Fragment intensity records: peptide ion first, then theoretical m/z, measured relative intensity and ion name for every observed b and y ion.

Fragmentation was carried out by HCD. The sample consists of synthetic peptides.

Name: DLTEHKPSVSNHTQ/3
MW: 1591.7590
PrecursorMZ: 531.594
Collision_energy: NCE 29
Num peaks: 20
147.076 17 y1
229.118 41 b2
248.124 17 y2
330.166 11 b3
385.183 4 y3
435.209 20 y8++
499.257 11 y9++
567.786 30 y10++
586.258 17 y5
596.267 9 b5
604.799 4 b11++
632.307 20 y11++
673.328 26 b12++
682.831 100 y12++
685.326 4 y6
723.852 11 b13++
724.362 22 b6
772.358 4 y7
869.411 30 y8
997.506 4 y9

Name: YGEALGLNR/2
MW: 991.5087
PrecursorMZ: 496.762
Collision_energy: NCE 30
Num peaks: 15
175.119 9 y1
221.092 44 b2
286.679 4 y5++
289.162 8 y2
350.135 29 b3
402.246 9 y3
421.172 18 b4
459.267 100 y4
534.256 3 b5
572.352 61 y5
591.277 1 b6
643.389 68 y6
704.361 1 b7
772.431 37 y7
829.453 74 y8

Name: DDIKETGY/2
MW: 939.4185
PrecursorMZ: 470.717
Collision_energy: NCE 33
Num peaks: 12
182.081 100 y1
231.061 30 b2
239.103 35 y2
340.150 6 y3
344.145 6 b3
469.193 4 y4
597.288 70 y5
601.283 9 b5
702.330 6 b6
710.372 24 y6
759.352 11 b7
825.399 2 y7

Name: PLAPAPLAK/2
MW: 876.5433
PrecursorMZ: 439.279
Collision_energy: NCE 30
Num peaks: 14
147.113 17 y1
211.144 100 b2
218.150 13 y2
282.181 55 b3
298.692 12 y6++
334.211 2 y7++
379.234 13 b4
428.287 80 y4
450.271 29 b5
499.324 11 y5
596.377 100 y6
660.408 4 b7
667.414 96 y7
780.498 35 y8